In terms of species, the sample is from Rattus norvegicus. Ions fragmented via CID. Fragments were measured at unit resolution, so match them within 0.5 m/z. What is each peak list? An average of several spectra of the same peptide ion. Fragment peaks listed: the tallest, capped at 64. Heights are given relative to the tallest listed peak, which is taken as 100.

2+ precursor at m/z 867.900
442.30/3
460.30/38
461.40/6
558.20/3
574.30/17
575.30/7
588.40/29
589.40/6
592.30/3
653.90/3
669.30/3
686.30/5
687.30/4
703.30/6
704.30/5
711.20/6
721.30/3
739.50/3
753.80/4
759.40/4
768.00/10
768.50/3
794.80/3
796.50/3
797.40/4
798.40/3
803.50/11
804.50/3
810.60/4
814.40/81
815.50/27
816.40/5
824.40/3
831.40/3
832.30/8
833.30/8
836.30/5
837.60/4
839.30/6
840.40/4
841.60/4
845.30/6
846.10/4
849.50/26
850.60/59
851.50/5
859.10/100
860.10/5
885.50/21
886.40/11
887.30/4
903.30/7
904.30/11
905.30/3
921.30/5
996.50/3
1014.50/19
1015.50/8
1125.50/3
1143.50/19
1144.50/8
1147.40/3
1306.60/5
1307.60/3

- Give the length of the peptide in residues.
  Number of residues: 15.

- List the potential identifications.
  EANNYEEAPEKPTSR
Certainty: 0.99

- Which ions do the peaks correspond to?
  460.30,y4
588.40,y5
814.40,y7
885.50,y8
1014.50,y9
1143.50,y10
1306.60,y11
768.00,y13++
803.50,y14++
592.30,b5
721.30,b6
921.30,b8
1147.40,b10
442.30,y4-H2O
796.50,y7-H2O
797.40,y7-NH3
996.50,y9-H2O
1125.50,y10-H2O
574.30,b5-H2O
703.30,b6-H2O
832.30,b7-H2O
833.30,b7-NH3
903.30,b8-H2O
904.30,b8-NH3
859.10,precursor-H2O++
461.40,y4 13C
589.40,y5 13C
815.50,y7 13C
886.40,y8 13C
905.30,b8-NH3 13C
1015.50,y9 13C
1144.50,y10 13C
1307.60,y11 13C